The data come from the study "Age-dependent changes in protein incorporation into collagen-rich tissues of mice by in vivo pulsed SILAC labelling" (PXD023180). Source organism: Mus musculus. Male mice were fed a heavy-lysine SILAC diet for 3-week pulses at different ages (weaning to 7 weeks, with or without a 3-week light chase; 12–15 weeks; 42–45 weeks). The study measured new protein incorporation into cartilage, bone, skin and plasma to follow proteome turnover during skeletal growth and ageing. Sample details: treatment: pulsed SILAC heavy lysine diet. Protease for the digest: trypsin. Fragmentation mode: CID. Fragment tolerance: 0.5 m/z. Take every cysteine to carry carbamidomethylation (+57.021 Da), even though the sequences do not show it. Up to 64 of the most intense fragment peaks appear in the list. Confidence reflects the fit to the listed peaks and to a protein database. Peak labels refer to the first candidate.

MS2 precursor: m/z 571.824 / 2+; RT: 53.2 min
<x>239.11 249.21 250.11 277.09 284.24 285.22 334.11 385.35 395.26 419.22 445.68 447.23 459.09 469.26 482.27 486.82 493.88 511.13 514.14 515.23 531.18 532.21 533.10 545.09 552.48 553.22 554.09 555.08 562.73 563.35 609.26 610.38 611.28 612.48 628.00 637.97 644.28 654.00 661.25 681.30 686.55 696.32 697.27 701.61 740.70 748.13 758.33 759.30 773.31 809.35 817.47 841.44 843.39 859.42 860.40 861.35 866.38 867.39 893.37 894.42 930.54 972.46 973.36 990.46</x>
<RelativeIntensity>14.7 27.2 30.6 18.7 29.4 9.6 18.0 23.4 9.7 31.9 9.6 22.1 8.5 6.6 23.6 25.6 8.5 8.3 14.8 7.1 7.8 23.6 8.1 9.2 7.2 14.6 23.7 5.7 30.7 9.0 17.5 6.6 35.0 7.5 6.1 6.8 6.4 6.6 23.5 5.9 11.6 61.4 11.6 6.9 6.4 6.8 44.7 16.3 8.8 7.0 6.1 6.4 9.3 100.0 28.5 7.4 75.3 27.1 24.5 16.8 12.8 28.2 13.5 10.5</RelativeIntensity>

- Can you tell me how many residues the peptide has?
  It contains 10 residues.

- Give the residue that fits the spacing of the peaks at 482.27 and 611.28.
  Difference 129.01, in line with glutamate (E) (residue mass 129.04).

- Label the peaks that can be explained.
  y3+ +LEK[+6.0201] = 395.26; y4+ +S = 482.27; y5+ +E = 611.28; y6+ +F = 758.33; y7+ +T = 859.42; y8++ +I = 486.82; b3+ +GLI = 284.24; b4+ +T = 385.35; b5+ +F = 532.21; b6+ +E = 661.25; b9+ +SLE = 990.46; y7-H2O+ = 841.44; b6-NH3+ = 644.28; b8-H2O+ = 843.39; y8+ or b9-H2O+ = 972.46; parent-H2O++ = 562.73; b5+ M+1 = 533.10; y5+ M+1 = 612.48; y6+ M+1 = 759.30; y7+ M+1 = 860.40

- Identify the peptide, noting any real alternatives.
  GLITFESLEK[+6.0201] [99%]

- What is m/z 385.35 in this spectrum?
  The signal at m/z 385.35 is annotated b4+: the first 4 residues (GLIT), charge 1+.